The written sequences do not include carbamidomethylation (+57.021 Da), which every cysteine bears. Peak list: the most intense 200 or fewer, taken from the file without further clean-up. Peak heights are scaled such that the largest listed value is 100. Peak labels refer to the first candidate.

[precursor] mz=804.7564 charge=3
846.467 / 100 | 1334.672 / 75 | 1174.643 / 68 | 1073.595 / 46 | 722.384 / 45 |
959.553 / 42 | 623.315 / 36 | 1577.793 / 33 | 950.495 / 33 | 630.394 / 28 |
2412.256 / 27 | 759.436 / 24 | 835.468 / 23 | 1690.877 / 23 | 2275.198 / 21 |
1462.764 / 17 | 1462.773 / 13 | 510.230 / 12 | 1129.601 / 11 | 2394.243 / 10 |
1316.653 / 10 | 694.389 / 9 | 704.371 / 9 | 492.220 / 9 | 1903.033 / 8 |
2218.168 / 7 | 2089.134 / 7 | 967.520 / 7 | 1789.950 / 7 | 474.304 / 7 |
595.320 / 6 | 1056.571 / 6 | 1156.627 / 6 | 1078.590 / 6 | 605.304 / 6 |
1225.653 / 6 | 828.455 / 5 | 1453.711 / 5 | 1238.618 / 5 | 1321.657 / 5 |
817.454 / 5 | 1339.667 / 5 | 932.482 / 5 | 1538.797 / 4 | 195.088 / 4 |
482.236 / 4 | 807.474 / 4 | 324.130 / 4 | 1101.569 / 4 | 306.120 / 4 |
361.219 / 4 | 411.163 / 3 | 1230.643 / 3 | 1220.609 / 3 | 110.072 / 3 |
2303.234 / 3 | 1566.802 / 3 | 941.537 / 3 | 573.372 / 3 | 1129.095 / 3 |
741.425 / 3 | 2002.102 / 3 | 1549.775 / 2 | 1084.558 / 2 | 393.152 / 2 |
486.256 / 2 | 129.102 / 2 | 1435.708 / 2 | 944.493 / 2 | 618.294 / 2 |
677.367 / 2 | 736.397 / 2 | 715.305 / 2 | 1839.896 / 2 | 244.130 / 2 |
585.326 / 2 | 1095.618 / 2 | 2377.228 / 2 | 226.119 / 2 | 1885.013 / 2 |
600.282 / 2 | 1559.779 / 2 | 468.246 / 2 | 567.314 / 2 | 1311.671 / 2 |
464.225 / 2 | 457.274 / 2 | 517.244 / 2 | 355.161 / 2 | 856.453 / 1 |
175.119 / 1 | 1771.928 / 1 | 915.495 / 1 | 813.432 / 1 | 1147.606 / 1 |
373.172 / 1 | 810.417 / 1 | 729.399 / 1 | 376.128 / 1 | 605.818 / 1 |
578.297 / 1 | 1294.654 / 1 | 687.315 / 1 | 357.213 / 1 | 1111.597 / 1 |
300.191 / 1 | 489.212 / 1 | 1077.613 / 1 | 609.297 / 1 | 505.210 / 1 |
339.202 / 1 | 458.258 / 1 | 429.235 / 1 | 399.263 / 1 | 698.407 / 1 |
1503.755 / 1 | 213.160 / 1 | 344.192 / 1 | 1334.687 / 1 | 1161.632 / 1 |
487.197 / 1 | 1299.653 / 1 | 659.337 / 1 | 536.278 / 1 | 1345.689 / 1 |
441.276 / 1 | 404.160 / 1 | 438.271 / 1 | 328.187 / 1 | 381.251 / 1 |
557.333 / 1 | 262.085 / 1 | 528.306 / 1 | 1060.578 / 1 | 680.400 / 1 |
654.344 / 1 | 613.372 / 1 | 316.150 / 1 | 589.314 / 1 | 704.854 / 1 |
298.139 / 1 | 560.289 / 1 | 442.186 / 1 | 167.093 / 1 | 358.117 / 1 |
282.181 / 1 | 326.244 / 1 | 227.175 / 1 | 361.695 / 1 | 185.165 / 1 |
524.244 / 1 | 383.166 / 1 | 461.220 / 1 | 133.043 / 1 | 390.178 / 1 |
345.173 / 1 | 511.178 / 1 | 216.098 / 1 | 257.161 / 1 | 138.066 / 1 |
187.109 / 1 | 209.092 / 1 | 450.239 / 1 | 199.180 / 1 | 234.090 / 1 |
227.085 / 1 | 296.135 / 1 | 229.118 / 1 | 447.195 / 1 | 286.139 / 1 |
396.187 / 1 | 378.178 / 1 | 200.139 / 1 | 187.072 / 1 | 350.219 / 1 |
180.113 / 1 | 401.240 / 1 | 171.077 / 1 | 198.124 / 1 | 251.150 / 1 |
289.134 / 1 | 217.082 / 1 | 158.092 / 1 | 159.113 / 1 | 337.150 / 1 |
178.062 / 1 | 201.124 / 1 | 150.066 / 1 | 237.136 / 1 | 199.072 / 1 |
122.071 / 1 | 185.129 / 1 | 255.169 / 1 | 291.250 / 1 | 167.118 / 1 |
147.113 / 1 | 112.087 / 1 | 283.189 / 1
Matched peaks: 846.467 -> y8 | 1334.672 -> y12 | 1174.643 -> y11 | 1073.595 -> y10 | 722.384 -> b7 | 959.553 -> y9 | 623.315 -> b6 | 1577.793 -> y14 | 950.495 -> b9 | 630.394 -> y6 | 2412.256 -> parent | 759.436 -> y7 | 835.468 -> b8 | 1690.877 -> y15 | 2275.198 -> y21 | 1462.764 -> y13 | 510.230 -> b5 | 1316.653 -> y12-18 | 694.389 -> a7 | 704.371 -> b7-18 | 492.220 -> b5-18 | 1903.033 -> y17 | 2218.168 -> y20 | 2089.134 -> y19 | 1789.950 -> y16 | 474.304 -> y4 | 595.320 -> a6 | 1056.571 -> y10-17 | 1156.627 -> y11-18 | 1078.590 -> b10 | 605.304 -> b6-18 | 828.455 -> y8-18 | 1453.711 -> b13 | 1238.618 -> b11 | 1321.657 -> b12-18 | 817.454 -> b8-18 | 1339.667 -> b12 | 932.482 -> b9-18 | 1538.797 -> a14 | 195.088 -> b2 | 482.236 -> a5 | 807.474 -> a8 | 324.130 -> b3 | 306.120 -> b3-18 | 361.219 -> y3 | 411.163 -> b4 | 1220.609 -> b11-18 | 110.072 -> immonium H | 1566.802 -> b14 | 941.537 -> y9-18 | 573.372 -> y5 | 1129.095 -> y21-18(2+) | 741.425 -> y7-18 | 2002.102 -> y18 | 1549.775 -> b14-17 | 393.152 -> b4-18 | 1435.708 -> b13-18 | 1839.896 -> b17 | 244.130 -> internal DK | 1885.013 -> y17-18 | 1559.779 -> y14-18 | 1311.671 -> a12 | 457.274 -> y4-17 | 517.244 -> internal LDKC | 175.119 -> y1 | 1771.928 -> y16-18 | 373.172 -> internal GESV | 376.128 -> internal CTN | 357.213 -> internal LDK | 300.191 -> internal SVL | 489.212 -> internal CTNL | 505.210 -> internal DKCT | 429.235 -> internal ESVL | 399.263 -> internal SVLV | 213.160 -> internal VL | 344.192 -> y3-17 | 404.160 -> internal DKC | 328.187 -> internal VLD | 262.085 -> internal CT | 1060.578 -> b10-18 | 613.372 -> y6-17 | 316.150 -> internal ESV | 298.139 -> internal ESV-18 | 167.093 -> a2 | 358.117 -> internal CTN-18 | 282.181 -> internal SVL-18 | 326.244 -> internal LVL | 361.695 -> b7(2+) | 185.165 -> internal VL-28 | 383.166 -> a4 | 133.043 -> immonium C(cam) | 390.178 -> internal KCT | 216.098 -> internal TN | 257.161 -> y2-17 | 187.109 -> internal SV | 234.090 -> internal CT-28 | 296.135 -> a3 | 229.118 -> internal LD | 286.139 -> internal EGV | 187.072 -> internal GE | 289.134 -> internal KC | 217.082 -> internal ES | 158.092 -> y1-17 | 159.113 -> internal SV-28 | 201.124 -> internal LS | 199.072 -> internal ES-18 | 112.087 -> immonium R-17
Possible peptides:
1) HGESVLVLDKCTNLSEGVLSVR	99%
Mods: only the fixed ones; Elemental formula: C102H174N30O35S; Precursor mass error: -0.2 ppm; Explained intensity: 87%; Source protein: Exostosin-2 (EXT2, Q93063); Residues: 276-297; Species: Homo sapiens

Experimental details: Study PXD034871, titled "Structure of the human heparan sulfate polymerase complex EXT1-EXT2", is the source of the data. Organism(s): Homo sapiens. Sample conditions: strain: FreeStyle 293-F; material: purified recombinant protein complex (EXT1-EXT2); genotype: co-expression of N-terminally truncated EXT1 and EXT2 (His-tagged, secreted); extract: in-gel trypsin digest. Proteolysis was carried out with trypsin. Source instrument: Q Exactive.